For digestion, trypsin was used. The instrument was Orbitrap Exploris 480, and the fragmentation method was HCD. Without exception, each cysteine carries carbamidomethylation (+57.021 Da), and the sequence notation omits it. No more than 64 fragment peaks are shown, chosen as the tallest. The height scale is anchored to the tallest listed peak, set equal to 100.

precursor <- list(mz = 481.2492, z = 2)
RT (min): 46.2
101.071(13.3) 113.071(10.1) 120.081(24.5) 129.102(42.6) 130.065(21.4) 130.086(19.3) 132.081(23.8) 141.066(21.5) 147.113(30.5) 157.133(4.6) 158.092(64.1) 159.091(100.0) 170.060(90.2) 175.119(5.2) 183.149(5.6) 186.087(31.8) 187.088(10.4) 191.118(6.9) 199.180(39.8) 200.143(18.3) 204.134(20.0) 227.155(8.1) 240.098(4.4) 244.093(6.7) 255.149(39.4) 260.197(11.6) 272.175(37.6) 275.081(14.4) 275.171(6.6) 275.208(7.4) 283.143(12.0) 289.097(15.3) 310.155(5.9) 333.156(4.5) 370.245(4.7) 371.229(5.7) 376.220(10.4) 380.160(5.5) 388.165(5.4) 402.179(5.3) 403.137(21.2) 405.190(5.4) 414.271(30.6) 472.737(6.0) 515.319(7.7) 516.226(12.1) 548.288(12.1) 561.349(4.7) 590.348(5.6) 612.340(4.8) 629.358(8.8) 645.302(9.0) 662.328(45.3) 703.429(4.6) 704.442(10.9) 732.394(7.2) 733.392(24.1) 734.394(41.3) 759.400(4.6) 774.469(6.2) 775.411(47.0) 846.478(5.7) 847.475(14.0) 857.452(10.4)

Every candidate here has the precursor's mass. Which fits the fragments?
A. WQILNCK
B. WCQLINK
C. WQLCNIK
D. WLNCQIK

D, which is WLNCQIK. b and y ions matched in the spectrum: 2 for A, 2 for B, 3 for C and 5 for D.

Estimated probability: 99%
Annotation:
147.113	y1+ +K
260.197	y2+ +I
548.288	y4+ +CQ
662.328	y5+ +N
775.411	y6+ +L
129.102	y1-H2O+
130.086	y1-NH3+
370.245	y3-H2O+
371.229	y3-NH3+
645.302	y5-NH3+
272.175	a2+
472.737	p-NH3++
388.165	int(LNC)
402.179	int(CQI)
403.137	int(NCQ)
516.226	int(LNCQ)
101.071	immonium Q
159.091	immonium W
Probable co-eluting peptide: NAFNTPIGK, charge 2, m/z 481.26; its peaks: b2+ 186.087, y2+ 204.134, b3+ 333.156, y4+ 414.271, y5+ 515.319, y6+ 629.358